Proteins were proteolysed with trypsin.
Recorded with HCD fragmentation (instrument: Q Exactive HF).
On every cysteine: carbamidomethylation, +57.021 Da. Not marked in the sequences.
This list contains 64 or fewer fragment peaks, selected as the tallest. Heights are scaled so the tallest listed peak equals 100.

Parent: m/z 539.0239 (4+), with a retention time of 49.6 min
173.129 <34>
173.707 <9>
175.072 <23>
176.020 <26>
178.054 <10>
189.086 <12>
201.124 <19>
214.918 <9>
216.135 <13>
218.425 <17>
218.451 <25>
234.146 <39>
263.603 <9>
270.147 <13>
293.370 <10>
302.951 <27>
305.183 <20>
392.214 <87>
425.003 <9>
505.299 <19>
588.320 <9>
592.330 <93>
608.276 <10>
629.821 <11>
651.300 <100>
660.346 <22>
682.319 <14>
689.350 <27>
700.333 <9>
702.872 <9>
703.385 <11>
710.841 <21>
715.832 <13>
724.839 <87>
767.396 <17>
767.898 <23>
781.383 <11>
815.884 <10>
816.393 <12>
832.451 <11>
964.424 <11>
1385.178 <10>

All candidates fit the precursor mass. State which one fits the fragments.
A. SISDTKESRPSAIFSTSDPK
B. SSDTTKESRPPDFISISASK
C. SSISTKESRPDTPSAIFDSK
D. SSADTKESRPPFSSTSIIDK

SSDTTKESRPPDFISISASK, labeled B.

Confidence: 0.99
Peak labels: 173.13 -> IS-CO internal | 175.07 -> b2 | 201.12 -> IS internal | 216.14 -> y2-H2O | 234.15 -> y2 | 305.18 -> y3 | 392.21 -> y4 | 505.30 -> y5 | 588.32 -> y16+++ | 592.33 -> y6 | 651.30 -> b12++ | 660.35 -> y18+++ | 689.35 -> y19+++ | 702.87 -> y13++ | 715.83 -> b13-H2O++ | 724.84 -> b13++ | 767.40 -> y14++ | 767.90 -> y14++ iso1 | 781.38 -> b14++ | 815.88 -> b15-H2O++ | 816.39 -> b15-NH3++